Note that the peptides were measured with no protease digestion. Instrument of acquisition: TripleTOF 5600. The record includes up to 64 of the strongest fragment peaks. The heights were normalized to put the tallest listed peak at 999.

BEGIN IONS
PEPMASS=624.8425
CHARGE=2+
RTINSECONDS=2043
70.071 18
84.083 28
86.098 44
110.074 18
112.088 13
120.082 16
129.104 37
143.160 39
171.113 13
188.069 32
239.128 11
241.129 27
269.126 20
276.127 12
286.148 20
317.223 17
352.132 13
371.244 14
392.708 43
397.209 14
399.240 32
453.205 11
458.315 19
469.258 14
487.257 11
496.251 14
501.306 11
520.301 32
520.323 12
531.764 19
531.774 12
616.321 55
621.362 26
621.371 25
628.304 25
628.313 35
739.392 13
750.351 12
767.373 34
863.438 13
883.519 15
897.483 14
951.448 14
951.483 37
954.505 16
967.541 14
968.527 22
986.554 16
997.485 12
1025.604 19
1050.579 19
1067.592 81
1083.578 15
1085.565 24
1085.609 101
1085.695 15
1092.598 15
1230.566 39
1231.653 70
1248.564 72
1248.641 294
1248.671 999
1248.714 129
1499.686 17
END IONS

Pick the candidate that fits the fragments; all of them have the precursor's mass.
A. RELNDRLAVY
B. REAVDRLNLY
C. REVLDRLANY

Option A. The counts of b and y ions that match are 8 for A, 4 for B and 2 for C.

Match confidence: very high
Ions assigned:
precursor+	1248.671
b9+	1067.592
precursor-NH3++	616.321
immonium L/I	86.098
b6++	392.708
b8-NH3+	951.483
b6-NH3+	767.373
b3+	399.240
b5+	628.304
y5+	621.371
b8+	968.527
b2-NH3+	269.126
b2+	286.148
b9-NH3+	1050.579
b4-NH3+	496.251
a3+	371.244
b7+	897.483
immonium R-NH3	112.088